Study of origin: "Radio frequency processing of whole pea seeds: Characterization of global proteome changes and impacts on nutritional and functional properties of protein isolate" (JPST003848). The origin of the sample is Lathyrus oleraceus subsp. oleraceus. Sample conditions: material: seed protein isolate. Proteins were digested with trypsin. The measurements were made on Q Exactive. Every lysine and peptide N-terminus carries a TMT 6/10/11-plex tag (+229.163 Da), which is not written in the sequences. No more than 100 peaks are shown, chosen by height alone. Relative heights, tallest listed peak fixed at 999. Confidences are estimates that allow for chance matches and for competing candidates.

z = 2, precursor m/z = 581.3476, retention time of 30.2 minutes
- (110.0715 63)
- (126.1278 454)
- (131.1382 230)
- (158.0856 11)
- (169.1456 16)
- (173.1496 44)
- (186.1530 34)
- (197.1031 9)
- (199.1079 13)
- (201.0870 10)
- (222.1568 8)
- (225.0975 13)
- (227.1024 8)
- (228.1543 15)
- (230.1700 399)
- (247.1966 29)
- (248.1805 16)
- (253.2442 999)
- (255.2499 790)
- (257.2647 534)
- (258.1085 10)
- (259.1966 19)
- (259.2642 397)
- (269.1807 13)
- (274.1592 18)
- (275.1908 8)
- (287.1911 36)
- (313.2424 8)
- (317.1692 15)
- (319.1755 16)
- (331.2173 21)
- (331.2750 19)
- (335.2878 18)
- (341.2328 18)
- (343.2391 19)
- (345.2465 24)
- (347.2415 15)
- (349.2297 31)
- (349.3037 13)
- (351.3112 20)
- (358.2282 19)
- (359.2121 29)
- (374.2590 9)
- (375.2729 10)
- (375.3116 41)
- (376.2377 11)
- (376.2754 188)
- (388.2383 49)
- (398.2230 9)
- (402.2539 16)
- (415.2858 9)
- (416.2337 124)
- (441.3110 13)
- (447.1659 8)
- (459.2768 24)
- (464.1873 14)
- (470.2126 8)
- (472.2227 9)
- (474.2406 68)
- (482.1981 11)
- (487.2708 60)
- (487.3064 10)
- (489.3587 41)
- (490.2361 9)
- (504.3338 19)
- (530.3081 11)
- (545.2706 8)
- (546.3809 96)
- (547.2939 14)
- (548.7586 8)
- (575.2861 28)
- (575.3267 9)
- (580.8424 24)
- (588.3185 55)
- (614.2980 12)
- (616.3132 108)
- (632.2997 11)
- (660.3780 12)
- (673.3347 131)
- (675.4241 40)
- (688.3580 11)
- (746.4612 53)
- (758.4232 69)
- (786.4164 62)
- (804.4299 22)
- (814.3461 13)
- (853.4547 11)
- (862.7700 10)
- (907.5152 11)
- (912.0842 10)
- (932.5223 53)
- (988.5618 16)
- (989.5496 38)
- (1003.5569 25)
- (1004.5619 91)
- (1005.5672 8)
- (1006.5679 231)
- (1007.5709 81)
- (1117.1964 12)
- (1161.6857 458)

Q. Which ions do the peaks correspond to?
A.
m/z 376.2754: y1+
m/z 489.3587: y2+
m/z 546.3809: y3+
m/z 675.4241: y4+
m/z 746.4612: y5+
m/z 287.1911: b1+
m/z 416.2337: b2+
m/z 487.2708: b3+
m/z 616.3132: b4+
m/z 673.3347: b5+
m/z 786.4164: b6+
m/z 398.2230: b2-H2O+
m/z 259.1966: a1+
m/z 388.2383: a2+
m/z 459.2768: a3+
m/z 588.3185: a4+
m/z 758.4232: a6+
m/z 1161.6857: precursor+
m/z 230.1700: whole tag
m/z 126.1278: reporter
m/z 131.1382: reporter

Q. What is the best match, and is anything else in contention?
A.
1. GEAEGIK - confident

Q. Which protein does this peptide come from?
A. Spermatogenesis-associated protein 20-like TRX domain-containing protein (KIW84_031038, A0A9D4XUR5, Pisum sativum), residues 510 to 516.